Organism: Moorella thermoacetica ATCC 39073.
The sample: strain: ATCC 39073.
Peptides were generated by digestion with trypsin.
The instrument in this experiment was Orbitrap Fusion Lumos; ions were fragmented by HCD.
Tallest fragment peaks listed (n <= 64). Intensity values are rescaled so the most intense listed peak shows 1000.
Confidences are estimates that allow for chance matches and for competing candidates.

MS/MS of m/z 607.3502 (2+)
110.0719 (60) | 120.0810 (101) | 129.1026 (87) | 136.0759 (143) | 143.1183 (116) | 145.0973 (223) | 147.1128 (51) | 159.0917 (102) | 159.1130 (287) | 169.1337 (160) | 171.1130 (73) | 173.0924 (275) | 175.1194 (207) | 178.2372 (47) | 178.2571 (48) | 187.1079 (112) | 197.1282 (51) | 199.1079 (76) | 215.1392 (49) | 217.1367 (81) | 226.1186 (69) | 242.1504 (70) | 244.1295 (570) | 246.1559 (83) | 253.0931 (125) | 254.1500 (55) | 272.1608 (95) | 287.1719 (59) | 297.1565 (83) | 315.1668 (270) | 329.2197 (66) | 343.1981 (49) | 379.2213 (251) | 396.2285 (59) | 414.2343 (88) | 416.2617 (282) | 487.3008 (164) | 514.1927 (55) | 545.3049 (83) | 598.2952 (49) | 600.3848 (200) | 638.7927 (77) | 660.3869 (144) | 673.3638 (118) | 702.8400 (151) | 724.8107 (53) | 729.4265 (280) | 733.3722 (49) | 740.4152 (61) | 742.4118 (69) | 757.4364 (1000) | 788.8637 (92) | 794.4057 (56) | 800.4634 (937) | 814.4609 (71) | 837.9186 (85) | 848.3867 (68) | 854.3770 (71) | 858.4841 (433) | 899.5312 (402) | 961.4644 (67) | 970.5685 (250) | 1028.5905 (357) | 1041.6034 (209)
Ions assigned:
mz,ion
175.1194,y1+ +R
246.1559,y2+ +A
416.2617,y4+ +GL
487.3008,y5+ +A
600.3848,y6+ +L
729.4265,y7+ +E
800.4634,y8+ +A
899.5312,y9+ +V
970.5685,y10+ +A
1041.6034,y11+ +A
173.0924,b2+ +TA
244.1295,b3+ +A
315.1668,b4+ +A
414.2343,b5+ +V
226.1186,b3-H2O+
297.1565,b4-H2O+
396.2285,b5-H2O+
145.0973,a2+
287.1719,a4+
143.1183,int AV-CO
171.1130,int AV
242.1504,int AAV
Proposed peptide: TAAAVAELAGLAR
Chance of being right: 99%
PTMs: none
Calculated monoisotopic mass: 1212.6826 Da
Mass error: +2.6 ppm
Intensity explained: 48%
Residues whose order the peaks leave open: T1-A2, G10-L11
Apparently also in the isolation window: SVGLTPPFIQR, 2+, precursor 607.85. Ions: b2+ 187.1079, y5+ 660.3869, y6+ 757.4364, y7+ 858.4841, y9+ 1028.5905